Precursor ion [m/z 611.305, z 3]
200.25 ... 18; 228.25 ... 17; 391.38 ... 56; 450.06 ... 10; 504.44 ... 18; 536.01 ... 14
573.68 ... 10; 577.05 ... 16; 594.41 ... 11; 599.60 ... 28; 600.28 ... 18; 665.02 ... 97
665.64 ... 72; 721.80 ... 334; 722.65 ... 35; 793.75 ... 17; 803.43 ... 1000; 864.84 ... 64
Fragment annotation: y11^2 599.60 | y12^2 665.02 | y13^2 721.80 | b2 228.25 | b3 391.38 | b4 504.44
What it could be: {"NLYIMDAIHGEEASLR": "strong, 90%"}
Molecular formula: C79H126N22O26S; Bond coverage: 4 of 15; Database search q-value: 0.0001; Observed mass: 1830.893 Da; Order not shown by the fragments: N1-L2, D6-R16

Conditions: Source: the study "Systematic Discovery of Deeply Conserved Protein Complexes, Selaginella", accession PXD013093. Organism(s): Selaginella moellendorffii. Conditions of this sample: run type: fraction series; material: green tissue; extract: native protein extract, size exclusion chromatography; fraction: SEC fraction 26. Proteins were digested with trypsin. Acquisition instrument: Orbitrap Fusion Lumos. Low-resolution MS/MS; allow 0.5 m/z on fragment masses.